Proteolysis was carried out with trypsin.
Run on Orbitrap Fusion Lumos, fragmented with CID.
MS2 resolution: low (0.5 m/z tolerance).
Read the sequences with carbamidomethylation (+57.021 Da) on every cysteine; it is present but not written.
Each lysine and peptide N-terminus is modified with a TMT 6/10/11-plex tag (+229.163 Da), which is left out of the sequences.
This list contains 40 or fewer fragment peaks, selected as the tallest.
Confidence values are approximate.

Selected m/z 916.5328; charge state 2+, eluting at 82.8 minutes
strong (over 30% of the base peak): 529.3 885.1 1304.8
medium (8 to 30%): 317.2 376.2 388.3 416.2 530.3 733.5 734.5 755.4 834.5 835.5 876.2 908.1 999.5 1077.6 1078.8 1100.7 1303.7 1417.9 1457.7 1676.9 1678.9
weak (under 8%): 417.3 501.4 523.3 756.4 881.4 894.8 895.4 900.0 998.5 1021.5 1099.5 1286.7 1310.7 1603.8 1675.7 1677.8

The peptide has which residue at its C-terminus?
Lysine (K)

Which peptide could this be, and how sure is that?
SVLPEGGETPLFK (99%)

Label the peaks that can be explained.
b1+ (317.2), y1+ (376.2), a2+ (388.3), b2+ (416.2), b2+ 13C (417.3), a3+ (501.4), y2+ (523.3), b3+ (529.3), b3+ 13C (530.3), y4+ (733.5), b5+ (755.4), y5+ (834.5), b8+ (998.5), y8+ (1077.6), b9+ (1099.5), y10-NH3+ (1286.7), y10+ (1303.7)

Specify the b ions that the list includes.
b1, b2, b3, b5, b8 and b9.

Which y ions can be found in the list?
y1, y2, y4, y5, y8 and y10.